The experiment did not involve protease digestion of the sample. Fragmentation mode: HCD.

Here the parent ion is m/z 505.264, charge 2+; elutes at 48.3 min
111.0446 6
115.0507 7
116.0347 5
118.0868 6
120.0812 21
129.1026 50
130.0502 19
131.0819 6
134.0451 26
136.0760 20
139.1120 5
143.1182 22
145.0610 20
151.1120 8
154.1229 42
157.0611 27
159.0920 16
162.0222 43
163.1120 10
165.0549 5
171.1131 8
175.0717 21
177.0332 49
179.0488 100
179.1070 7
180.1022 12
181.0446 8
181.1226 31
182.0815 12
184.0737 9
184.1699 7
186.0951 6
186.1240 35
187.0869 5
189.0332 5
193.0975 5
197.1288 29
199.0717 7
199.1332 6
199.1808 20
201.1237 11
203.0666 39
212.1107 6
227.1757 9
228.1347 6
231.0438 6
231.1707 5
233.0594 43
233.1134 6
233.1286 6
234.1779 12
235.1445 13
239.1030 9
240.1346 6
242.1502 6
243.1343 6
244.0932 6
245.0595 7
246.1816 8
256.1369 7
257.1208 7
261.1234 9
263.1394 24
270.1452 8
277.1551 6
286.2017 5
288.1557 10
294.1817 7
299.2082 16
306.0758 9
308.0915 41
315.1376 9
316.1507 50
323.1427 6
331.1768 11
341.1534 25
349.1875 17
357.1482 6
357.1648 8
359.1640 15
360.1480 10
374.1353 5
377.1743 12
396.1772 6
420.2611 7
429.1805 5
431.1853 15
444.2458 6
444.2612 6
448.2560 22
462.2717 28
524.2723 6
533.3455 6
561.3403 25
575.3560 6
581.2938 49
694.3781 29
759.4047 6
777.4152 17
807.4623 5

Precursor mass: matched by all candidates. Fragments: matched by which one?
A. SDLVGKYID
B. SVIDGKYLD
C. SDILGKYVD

Best fit: C
For the b and y ions, the match counts are 5 for A, 1 for B and 10 for C.

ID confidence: 0.99
What each peak is: 116.03 is y1-H2O; 134.05 is y1; 136.08 is imm. Y; 175.07 is a2; 203.07 is b2; 233.11 is y2; 288.16 is a3; 316.15 is b3; 396.18 is y3; 524.27 is y4; 581.29 is y5; 694.38 is y6; 759.40 is b7-H2O; 777.42 is b7; 807.46 is y7